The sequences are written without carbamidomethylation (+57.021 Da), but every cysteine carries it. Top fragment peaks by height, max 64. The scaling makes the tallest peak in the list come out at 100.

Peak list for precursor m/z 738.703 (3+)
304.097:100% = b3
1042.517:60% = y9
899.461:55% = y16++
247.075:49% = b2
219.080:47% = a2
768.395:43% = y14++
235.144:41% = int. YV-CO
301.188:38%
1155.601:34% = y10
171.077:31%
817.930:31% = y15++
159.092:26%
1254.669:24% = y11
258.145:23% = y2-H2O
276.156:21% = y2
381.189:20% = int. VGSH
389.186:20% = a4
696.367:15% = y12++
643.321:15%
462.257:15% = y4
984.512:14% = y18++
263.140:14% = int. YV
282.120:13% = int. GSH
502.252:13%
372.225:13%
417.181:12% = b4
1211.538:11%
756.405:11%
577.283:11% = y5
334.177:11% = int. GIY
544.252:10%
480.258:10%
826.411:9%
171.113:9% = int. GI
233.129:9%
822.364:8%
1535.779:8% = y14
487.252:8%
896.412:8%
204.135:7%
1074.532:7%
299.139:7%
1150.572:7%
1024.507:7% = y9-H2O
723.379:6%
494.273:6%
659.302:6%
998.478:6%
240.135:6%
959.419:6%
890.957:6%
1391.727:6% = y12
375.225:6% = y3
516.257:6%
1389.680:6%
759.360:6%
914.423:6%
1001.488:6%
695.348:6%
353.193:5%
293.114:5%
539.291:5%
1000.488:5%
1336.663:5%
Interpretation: DMGIYVGSHVIPRPDDSVEK
Confidence in the match: almost certain
Mods: none
Chemical formula: C96H152N26O32S
Intensity explained: 67%
Species: Fusobacterium nucleatum
Order not fixed by the main ion series: D1-M2, G7-S8, P12-D15, E19-K20

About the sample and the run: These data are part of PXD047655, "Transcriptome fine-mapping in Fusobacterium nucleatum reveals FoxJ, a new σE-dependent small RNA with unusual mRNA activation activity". Derived from Fusobacterium nucleatum subsp. nucleatum ATCC 23726. Experimental condition: strain: ATCC 23726; material: cells; genome: NZ_CP028109.1. Proteins were digested with trypsin. Tandem mass spectra were obtained on Orbitrap Fusion by means of HCD fragmentation.